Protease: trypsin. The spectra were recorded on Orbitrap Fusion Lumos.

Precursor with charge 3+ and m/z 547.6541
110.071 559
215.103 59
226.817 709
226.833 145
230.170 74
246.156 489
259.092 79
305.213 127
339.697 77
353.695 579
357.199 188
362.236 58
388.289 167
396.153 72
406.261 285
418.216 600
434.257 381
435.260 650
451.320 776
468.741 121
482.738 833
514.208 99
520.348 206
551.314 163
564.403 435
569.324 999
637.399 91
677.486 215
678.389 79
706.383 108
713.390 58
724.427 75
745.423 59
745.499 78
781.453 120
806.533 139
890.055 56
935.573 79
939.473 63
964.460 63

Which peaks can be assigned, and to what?
451.320 → y1 +K(tmtpro)
564.403 → y2 +L
677.486 → y3 +L
806.533 → y4 +E
935.573 → y5 +E
406.261 → b1 +(tmtpro)-T
569.324 → b2 +Y
706.383 → b3 +H
353.695 → b3++
418.216 → b4++ +E
964.460 → b5 +E
482.738 → b5++
551.314 → b2-H2O
678.389 → a3
259.092 → internal EE
396.153 → internal HEE
110.071 → imm H
305.213 → tag ion

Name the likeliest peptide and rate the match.
- (tmtpro)-TYHEELLK(tmtpro)	high, 95%

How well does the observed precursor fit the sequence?
The calculated value is m/z 547.6550, and the resulting error is -1.6 ppm.

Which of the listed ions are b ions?
b1, b2, b3, b4 and b5.

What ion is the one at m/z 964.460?
mz=964.460; ion=b5; description=the first 5 residues (TYHEE), charge 1+

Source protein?
Ribosomal RNA small subunit methyltransferase G 3 (rsmG3, Q6MGL7), residues 33 to 40.